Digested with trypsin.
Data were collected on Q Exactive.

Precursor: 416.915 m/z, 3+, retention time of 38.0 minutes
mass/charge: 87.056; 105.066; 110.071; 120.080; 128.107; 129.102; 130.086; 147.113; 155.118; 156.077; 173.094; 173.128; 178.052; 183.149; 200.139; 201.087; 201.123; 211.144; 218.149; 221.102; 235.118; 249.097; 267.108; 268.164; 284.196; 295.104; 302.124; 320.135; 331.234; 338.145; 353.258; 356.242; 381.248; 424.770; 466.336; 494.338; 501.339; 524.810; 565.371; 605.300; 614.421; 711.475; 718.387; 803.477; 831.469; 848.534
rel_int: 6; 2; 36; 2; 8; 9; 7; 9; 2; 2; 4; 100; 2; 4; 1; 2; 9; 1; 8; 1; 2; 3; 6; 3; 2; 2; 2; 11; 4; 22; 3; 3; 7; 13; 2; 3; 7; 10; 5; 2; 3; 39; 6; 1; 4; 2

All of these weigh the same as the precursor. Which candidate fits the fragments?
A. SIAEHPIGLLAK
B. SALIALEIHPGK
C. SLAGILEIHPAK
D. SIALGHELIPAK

Candidate A. For the b and y ions, the match counts are 11 for A, 1 for B, 4 for C and 4 for D.

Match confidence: high
Interpreted peaks: 147.11 y1, 218.15 y2, 331.23 y3, 501.34 y5, 614.42 y6, 711.48 y7, 356.24 y7++, 848.53 y8, 424.77 y8++, 524.81 y10++, 201.12 b2, 129.10 y1-H2O, 130.09 y1-NH3, 200.14 y2-H2O, 173.13 a2, 173.09 int(AE-CO), 183.15 int(PI-CO), 201.09 int(AE), 211.14 int(PI), 235.12 int(HP), 249.10 int(EH-H2O), 267.11 int(EH), 268.16 int(PIG), 284.20 int(IGL), 320.14 int(AEH-H2O), 338.15 int(AEH), 381.25 int(PIGL), 565.37 int(PIGLLA), 110.07 immonium H